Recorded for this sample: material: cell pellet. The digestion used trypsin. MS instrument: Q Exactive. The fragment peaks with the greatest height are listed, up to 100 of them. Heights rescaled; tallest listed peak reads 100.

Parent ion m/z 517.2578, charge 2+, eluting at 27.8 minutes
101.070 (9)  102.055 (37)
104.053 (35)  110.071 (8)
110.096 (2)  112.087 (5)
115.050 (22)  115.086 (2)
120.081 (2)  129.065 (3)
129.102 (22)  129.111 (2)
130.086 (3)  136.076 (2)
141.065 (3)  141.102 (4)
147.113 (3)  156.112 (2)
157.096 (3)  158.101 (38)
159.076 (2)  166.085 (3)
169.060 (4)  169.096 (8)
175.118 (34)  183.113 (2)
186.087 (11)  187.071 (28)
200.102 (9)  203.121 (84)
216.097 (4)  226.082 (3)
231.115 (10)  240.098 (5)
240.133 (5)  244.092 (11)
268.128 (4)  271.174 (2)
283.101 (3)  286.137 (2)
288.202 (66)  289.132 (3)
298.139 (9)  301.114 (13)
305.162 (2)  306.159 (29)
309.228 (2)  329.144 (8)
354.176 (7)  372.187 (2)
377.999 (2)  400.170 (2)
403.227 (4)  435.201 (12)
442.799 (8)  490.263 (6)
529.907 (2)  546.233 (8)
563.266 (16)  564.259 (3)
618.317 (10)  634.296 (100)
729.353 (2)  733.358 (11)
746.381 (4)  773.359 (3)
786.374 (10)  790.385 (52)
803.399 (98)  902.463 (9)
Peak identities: 101.070 immonium Q | 104.053 immonium M | 112.087 immonium R-NH3 | 175.118 y1+ | 203.121 a2+ | 231.115 b2+ | 271.174 y2-NH3+ | 288.202 y2+ | 403.227 y3+ | 490.263 y4+ | 618.317 y5+ | 729.353 y6-NH3+ | 746.381 y6+ | 786.374 y7-NH3+ | 803.399 y7+ | 902.463 y8+
First choice: MVGQQSDLR (prob. 99%)
Mods: none
Calculated mass: 1032.5022 Da
Precursor mass error: -1.1 ppm
Cleavages seen: 8 of 8
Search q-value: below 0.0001
From protein: VWFA domain-containing protein (HMPREF9195_01818, A0AA87NQQ6)
Observed mass: 1032.501 Da
Order not fixed by the main ion series: none
Another precursor seems to contribute: GGEGVAQEMR, charge 2, m/z 517.24; its peaks: 115.050 b2+ | 244.092 b3+ | 301.114 b4+ | 306.159 y2+ | 435.201 y3+ | 634.296 y5+ | 790.385 y7+